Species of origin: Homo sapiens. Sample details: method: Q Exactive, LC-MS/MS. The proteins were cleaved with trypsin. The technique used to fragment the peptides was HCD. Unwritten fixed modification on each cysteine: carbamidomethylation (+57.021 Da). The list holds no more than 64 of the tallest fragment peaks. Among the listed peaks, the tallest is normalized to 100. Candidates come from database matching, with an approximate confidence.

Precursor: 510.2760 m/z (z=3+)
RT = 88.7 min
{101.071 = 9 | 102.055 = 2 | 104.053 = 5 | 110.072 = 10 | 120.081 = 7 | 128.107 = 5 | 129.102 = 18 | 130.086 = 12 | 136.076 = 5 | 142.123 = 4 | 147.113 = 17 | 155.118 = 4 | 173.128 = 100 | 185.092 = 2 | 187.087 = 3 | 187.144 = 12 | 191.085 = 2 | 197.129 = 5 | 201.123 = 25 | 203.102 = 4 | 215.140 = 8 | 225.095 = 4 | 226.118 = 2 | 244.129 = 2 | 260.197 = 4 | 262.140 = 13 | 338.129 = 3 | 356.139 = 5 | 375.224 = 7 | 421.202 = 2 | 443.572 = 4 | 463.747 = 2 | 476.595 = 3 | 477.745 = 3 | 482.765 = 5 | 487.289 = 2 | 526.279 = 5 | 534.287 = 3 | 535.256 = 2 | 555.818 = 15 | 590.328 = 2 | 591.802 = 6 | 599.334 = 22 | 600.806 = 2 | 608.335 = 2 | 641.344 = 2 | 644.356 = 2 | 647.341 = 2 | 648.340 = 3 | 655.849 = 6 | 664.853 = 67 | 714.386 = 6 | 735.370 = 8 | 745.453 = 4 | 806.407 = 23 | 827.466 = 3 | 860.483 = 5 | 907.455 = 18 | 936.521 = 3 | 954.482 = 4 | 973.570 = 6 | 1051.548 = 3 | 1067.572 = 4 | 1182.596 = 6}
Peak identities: y1 +K = 147.113, y2 +D = 262.140, y3 +L = 375.224, y6 +RTI = 745.453, y7 +D = 860.483, y8 +L = 973.570, y8²⁺ = 487.289, y9²⁺ +H = 555.818, y10²⁺ +S = 599.334, y11²⁺ +M = 664.853, y11³⁺ = 443.572, y12²⁺ +V = 714.386, y12³⁺ = 476.595, b2 +TV = 201.123, y1-H2O = 129.102, y1-NH3 = 130.086, y2-H2O = 244.129, y10-H2O²⁺ = 590.328, y11-H2O²⁺ = 655.849, a2 = 173.128, internal TI-CO = 187.144, internal TI-H2O = 197.129, internal TI = 215.140, internal MSH-H2O = 338.129, internal MSH = 356.139, M immonium = 104.053, H immonium = 110.072
ID: TVMSHLDRTILDK (secure)
Modified residues: none
Formula: C65H113N19O21S
Precursor mass error: -1.1 ppm
Bond coverage: 10 of 12
Protein match: N-acetyltaurine hydrolase (PTER, Q96BW5)
Species: Homo sapiens
Residues the ladder does not order: R8-I10